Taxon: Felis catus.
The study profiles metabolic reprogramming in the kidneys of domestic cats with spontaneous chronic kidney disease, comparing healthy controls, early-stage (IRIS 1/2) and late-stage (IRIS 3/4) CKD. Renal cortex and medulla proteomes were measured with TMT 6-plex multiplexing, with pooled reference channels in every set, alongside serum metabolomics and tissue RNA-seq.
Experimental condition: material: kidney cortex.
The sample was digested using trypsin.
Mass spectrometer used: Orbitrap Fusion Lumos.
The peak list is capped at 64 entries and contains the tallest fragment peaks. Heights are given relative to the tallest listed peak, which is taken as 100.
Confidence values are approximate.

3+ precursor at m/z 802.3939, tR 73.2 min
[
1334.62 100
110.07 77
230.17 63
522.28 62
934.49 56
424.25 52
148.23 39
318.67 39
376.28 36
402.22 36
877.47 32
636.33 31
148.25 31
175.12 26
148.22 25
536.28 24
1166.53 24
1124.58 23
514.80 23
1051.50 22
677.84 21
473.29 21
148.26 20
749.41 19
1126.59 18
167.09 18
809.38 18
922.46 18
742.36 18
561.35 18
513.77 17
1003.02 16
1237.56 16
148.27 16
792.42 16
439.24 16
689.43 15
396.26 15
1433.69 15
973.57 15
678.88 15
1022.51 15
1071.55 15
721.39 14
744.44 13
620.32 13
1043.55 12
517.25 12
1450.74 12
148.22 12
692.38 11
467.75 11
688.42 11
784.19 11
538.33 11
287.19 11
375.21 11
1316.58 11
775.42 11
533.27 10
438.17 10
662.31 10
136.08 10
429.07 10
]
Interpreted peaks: imm. H 110.07, y(1) 175.12, tag ion 230.17, b(1) 287.19, b(4)^2+ 318.67, b(5)^2+ 375.21, a(2) 396.26, b(2) 424.25, b(6)^2+ 439.24, b(7)^2+ 467.75, y(9)-H2O^2+ 517.25, y(5) 533.27, b(8)^2+ 536.28, b(4) 636.33, y(6) 662.31, b(11)^2+ 677.84, b(12)^2+ 742.36, b(5) 749.41, y(7) 809.38, b(6) 877.47, y(8) 922.46, b(7) 934.49, a(8) 1043.55, y(9) 1051.50, b(8) 1071.55, y(10) 1166.53, y(11) 1237.56, y(12) 1334.62
Likeliest peptide: [TMT6plex]-GHPDLQGHPADEIFESVGDR
Reliability: 0.99
Close rivals: none
Calculated mass: 2404.1610 Da; Precursor error: -0.5 ppm; Share of listed intensity explained: 54%; Bond coverage: 15 of 19; Source protein: L-type lectin-like domain-containing protein (LMAN1, A0ABI7XWC2); Residues: 318-337; Measured neutral mass: 2404.160 Da; Residues the ladder does not order: P3-D4, S16-D19